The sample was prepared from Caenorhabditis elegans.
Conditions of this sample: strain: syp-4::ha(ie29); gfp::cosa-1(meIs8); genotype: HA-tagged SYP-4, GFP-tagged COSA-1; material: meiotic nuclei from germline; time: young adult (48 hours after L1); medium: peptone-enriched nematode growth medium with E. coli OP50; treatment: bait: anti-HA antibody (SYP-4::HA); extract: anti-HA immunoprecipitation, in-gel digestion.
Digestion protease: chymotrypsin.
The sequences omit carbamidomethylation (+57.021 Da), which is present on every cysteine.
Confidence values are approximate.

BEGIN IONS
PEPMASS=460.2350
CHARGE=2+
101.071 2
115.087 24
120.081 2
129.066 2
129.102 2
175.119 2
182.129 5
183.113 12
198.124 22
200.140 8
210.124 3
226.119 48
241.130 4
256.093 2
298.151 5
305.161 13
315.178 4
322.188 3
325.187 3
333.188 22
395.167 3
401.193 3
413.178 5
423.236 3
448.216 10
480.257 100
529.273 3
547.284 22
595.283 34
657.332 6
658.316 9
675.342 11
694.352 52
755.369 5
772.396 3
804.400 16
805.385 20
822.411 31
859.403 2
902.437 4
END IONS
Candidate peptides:
1. PQVDGTRF: high
Calculated mass: 918.4559 Da | Backbone bonds with an ion: 6 of 7 | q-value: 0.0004 | From protein: Cytochrome b-c1 complex subunit 1, mitochondrial (ucr-1, P98080) | Protein's organism: Caenorhabditis elegans | Measured neutral mass: 918.455 Da | Peptide ends: one end was not made by the enzyme
Assigned peaks: 101.07: Imm-Q | 120.08: Imm-F | 198.12: a2 | 226.12: b2 | 305.16: y2-NH3 | 315.18: GTR internal | 322.19: y2 | 325.19: b3 | 423.24: y3 | 480.26: y4 | 595.28: y5 | 694.35: y6 | 804.40: y7-H2O | 805.39: y7-NH3 | 822.41: y7